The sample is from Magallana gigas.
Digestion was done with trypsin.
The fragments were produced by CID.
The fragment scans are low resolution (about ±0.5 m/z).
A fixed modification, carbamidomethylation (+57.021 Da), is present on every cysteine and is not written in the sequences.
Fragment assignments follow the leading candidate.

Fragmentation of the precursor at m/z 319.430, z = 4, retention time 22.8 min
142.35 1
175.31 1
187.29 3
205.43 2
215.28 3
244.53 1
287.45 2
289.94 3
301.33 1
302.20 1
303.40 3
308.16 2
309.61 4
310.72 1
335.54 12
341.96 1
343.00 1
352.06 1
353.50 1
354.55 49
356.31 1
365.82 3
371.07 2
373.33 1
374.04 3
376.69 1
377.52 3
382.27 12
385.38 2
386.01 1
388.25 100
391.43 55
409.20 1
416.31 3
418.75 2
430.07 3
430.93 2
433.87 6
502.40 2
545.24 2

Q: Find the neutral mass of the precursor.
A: Mass (neutral) 1273.691 Da, computed as (m/z − 1.00728) × 4.

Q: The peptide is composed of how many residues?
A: 11 amino acid residues.

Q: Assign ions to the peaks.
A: y2 at 303.40 | y3 at 416.31 | y6²⁺ at 377.52 | y7²⁺ at 433.87 | y8³⁺ at 335.54 | y9³⁺ at 354.55 | y10³⁺ at 388.25 | b2 at 215.28 | b7²⁺ at 365.82 | y10-H2O³⁺ at 382.27 | b4-H2O at 391.43 | a2 at 187.29

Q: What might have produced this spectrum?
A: ITGHLAHELQR
Confidence in the match: firm, 99%

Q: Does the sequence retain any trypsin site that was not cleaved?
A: It has none.